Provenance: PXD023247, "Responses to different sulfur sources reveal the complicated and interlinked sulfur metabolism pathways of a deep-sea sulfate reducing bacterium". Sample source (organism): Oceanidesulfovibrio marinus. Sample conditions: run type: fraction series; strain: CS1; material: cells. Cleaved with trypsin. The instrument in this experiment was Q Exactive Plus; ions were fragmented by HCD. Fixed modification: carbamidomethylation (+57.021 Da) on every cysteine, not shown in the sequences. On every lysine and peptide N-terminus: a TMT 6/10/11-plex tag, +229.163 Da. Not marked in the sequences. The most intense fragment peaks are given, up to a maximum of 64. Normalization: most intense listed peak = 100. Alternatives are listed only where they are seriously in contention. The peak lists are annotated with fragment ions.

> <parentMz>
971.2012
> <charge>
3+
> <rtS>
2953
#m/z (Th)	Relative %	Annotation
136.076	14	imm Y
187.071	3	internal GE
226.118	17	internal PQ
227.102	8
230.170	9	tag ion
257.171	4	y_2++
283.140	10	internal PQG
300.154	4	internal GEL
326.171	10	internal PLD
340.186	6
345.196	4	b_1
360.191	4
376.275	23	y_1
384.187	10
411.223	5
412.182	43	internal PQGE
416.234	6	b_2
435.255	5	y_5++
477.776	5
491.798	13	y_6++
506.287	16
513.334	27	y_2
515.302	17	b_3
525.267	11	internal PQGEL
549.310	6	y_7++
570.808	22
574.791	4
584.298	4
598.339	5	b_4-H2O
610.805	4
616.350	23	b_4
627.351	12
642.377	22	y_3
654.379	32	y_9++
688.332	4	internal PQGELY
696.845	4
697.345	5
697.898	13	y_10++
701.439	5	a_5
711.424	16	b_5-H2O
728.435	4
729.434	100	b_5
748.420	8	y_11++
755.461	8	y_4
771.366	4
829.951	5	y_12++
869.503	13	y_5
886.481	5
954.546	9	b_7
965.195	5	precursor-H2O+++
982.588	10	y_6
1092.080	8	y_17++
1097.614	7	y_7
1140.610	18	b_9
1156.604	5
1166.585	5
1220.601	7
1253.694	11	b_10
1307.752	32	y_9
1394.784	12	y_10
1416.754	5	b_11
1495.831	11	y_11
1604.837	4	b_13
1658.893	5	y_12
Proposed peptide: DAVTLPQGELYTSPLDLNIEHK
Conf.: 99%
Alternatives: none
Chemical formula: C125[13C]8H213N29[15N]2O41; Monoisotopic mass: 2910.5744 Da; Explained intensity: 82%; Precursor neutral mass: 2910.582 Da; Residues whose order the peaks leave open: P6-Q7, G8-E9, P14-L15